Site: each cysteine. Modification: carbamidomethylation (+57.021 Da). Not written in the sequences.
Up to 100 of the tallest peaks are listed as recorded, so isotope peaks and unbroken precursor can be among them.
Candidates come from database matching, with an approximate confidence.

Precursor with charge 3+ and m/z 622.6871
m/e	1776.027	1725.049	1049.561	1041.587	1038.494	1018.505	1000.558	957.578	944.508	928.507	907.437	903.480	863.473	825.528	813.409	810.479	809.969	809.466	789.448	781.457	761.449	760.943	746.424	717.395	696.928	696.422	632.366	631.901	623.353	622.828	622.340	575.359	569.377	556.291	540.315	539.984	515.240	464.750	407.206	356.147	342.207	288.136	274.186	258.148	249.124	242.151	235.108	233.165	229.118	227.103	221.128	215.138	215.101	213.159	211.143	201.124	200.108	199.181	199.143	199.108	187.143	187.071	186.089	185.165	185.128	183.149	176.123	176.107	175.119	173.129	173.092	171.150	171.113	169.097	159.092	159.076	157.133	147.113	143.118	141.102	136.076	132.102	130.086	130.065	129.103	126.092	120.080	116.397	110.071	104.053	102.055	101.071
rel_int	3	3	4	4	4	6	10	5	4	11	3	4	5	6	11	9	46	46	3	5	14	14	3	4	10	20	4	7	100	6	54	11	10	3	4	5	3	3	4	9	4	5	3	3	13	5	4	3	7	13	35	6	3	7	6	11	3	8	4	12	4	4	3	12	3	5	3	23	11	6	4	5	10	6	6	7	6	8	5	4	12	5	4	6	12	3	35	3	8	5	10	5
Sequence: FTPEEIVLRPDALPLR (99%)
Modified residues: none
Calculated monoisotopic mass: 1865.0411 Da
Mass error: -0.9 ppm
Neutral mass: 1865.039 Da
Peak identities: E immonium = 102.06, F immonium = 120.08, y1 = 175.12, y1 13C = 176.12, a2 = 221.13, b2 = 249.12, int. PEE = 356.15, y14+++ = 539.98, y14+++ 13C = 540.32, y5 = 569.38, y10++ = 575.36, y11++ = 631.90, y12++ = 696.42, y12++ 13C = 696.93, y13++ = 760.94, y13++ 13C = 761.45, y7 = 781.46, y14++ = 809.47, y14++ 13C = 809.97

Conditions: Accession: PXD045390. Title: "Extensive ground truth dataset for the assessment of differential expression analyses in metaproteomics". Protease for the digest: trypsin. Setup: Orbitrap Exploris 480, HCD.